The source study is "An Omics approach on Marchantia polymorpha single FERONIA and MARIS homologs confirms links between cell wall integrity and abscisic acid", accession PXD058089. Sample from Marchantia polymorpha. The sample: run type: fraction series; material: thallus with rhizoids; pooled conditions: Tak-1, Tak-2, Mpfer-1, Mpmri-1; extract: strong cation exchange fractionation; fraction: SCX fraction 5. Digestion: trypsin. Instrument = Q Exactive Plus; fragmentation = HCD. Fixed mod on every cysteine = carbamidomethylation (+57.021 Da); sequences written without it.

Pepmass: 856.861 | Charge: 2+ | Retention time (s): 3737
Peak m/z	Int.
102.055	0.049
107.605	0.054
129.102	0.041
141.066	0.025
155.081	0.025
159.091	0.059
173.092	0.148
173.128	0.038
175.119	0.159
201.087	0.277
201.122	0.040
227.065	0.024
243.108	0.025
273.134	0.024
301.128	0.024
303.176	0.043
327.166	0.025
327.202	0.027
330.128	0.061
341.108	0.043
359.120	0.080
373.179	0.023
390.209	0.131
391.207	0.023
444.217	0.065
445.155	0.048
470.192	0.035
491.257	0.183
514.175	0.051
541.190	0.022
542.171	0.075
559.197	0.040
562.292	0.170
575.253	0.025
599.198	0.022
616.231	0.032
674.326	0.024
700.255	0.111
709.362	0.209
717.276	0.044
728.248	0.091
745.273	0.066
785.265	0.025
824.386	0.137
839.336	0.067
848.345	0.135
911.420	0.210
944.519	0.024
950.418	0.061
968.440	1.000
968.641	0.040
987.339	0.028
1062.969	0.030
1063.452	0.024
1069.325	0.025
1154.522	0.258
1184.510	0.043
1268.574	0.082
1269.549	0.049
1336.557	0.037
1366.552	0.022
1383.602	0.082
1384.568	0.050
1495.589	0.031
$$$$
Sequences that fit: {"AEEDNWGSDFATSQR": "firm, 99%"}
Calculated mass: 1711.7074 Da
Share of listed intensity explained: 76%
Bond coverage: 13 of 14
Measured neutral mass: 1711.707 Da
Residues whose order the peaks leave open: A1-E2
Ions assigned:
- 175.12: y(1) +R
- 303.18: y(2) +Q
- 390.21: y(3) +S
- 491.26: y(4) +T
- 562.29: y(5) +A
- 709.36: y(6) +F
- 824.39: y(7) +D
- 911.42: y(8) +S
- 968.44: y(9) +G
- 1154.52: y(10) +W
- 1268.57: y(11) +N
- 1383.60: y(12) +D
- 201.09: b(2) +AE
- 330.13: b(3) +E
- 445.16: b(4) +D
- 559.20: b(5) +N
- 745.27: b(6) +W
- 373.18: y(3)-NH3
- 1366.55: y(12)-NH3
- 541.19: b(5)-H2O
- 542.17: b(5)-NH3
- 728.25: b(6)-NH3
- 785.27: b(7)-NH3
- 987.34: b(9)-NH3
- 173.09: a(2)
- 848.35: parent-NH3(2+)
- 273.13: NW-CO internal
- 301.13: NW internal
- 341.11: EDN-H2O internal
- 359.12: EDN internal
- 102.06: imm E
- 159.09: imm W